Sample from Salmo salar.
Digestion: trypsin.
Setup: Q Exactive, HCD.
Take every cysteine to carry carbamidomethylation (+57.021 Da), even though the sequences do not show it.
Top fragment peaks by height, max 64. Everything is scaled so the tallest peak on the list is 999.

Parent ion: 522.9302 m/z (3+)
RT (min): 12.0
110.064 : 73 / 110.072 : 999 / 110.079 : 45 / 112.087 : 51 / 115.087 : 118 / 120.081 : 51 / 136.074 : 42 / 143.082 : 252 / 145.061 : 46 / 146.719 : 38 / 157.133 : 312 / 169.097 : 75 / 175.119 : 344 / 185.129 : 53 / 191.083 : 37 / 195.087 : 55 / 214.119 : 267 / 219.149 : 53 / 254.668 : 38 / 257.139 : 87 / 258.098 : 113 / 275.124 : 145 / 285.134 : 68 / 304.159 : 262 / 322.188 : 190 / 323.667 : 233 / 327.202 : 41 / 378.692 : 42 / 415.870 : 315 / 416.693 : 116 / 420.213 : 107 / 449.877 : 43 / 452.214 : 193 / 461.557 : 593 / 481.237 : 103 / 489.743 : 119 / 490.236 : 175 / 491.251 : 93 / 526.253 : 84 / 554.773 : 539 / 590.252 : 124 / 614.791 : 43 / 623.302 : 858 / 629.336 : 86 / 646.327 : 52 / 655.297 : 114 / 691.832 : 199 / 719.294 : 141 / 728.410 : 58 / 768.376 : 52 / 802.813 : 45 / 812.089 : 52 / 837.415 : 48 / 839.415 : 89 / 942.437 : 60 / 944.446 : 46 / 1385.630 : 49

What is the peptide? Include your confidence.
AIHHFVTDRGEER
Match probability: 0.99

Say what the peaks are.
{"H immonium": 110.072, "R-17 immonium": 112.087, "F immonium": 120.081, "a2": 157.133, "y1": 175.119, "b2": 185.129, "internal HF-28": 257.139, "internal HH": 275.124, "internal HF": 285.134, "y2": 304.159, "b3": 322.188, "y5^2": 323.667, "y10^3": 415.870, "y11^3": 461.557, "y8^2": 481.237, "y9^2": 554.773, "y10-17^2": 614.791, "y10^2": 623.302, "y5": 646.327, "y11^2": 691.832, "y8-17": 944.446}